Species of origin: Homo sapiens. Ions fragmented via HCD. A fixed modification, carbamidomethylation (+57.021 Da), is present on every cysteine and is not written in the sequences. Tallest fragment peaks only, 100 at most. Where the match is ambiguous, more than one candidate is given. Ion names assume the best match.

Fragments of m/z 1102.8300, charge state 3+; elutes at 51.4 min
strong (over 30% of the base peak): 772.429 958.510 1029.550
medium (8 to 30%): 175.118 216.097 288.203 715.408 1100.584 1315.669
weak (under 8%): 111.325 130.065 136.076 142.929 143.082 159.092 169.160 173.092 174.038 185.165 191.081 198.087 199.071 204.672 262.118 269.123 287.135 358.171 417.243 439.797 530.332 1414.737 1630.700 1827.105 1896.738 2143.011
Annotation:
| m/z | ion |
|---|---|
| 175.118 | y(1) +R |
| 288.203 | y(2) +L |
| 417.243 | y(3) +E |
| 530.332 | y(4) +L |
| 715.408 | y(6) +GQ |
| 772.429 | y(7) +G |
| 958.510 | y(8) +W |
| 1029.550 | y(9) +A |
| 1100.584 | y(10) +A |
| 1315.669 | y(12) +NT |
| 1414.737 | y(13) +V |
| 143.082 | internal AA |
| 173.092 | internal TA |
| 198.087 | internal NT-18 |
| 216.097 | internal NT |
| 269.123 | internal NTA-18 |
| 287.135 | internal NTA |
| 358.171 | internal NTAA |
| 136.076 | immonium Y |
| 159.092 | immonium W |
Ranked matches:
1. [Acetyl]-M[Oxidation]YTPEEFQKYCEDIVNTAAWGGQLELR | 85%
Modified residues: acetylation on the N-terminus and oxidation on M1; Elemental formula: C146H216N36O48S2; Calculated monoisotopic mass: 3305.5009 Da; Precursor mass error: -9.9 ppm; Taxon: Homo sapiens; Precursor neutral mass: 3305.468 Da